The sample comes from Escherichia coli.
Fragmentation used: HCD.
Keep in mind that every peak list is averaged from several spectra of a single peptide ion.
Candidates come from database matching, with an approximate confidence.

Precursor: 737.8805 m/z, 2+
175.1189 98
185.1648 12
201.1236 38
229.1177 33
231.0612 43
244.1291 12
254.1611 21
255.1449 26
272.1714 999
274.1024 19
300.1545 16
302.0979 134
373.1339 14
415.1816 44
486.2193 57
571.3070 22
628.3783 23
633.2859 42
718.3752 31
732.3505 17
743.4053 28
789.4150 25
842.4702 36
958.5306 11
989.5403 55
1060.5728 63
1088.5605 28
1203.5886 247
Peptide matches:
- DDALAFVDKIDPR | near certain, 99%
Modifications: none
Formula: C65H103N17O22
Monoisotopic mass: 1473.7464 Da
Share of listed intensity explained: 95%
Bonds covered: 10 of 12
Residues whose order the peaks leave open: K9-I10
Annotation:
- y1 +R, 175.1189
- y2 +P, 272.1714
- y5 +KID, 628.3783
- y6 +D, 743.4053
- y7 +V, 842.4702
- y8 +F, 989.5403
- y9 +A, 1060.5728
- b2 +DD, 231.0612
- b3 +A, 302.0979
- b4 +L, 415.1816
- b5 +A, 486.2193
- b6 +F, 633.2859
- b7 +V, 732.3505
- b10 +DKI, 1088.5605
- b11 +D, 1203.5886
- y2-H2O, 254.1611
- y2-NH3, 255.1449
- a3, 274.1024
- int(ID-CO), 201.1236
- int(ID), 229.1177
- int(DK), 244.1291
- int(DAL), 300.1545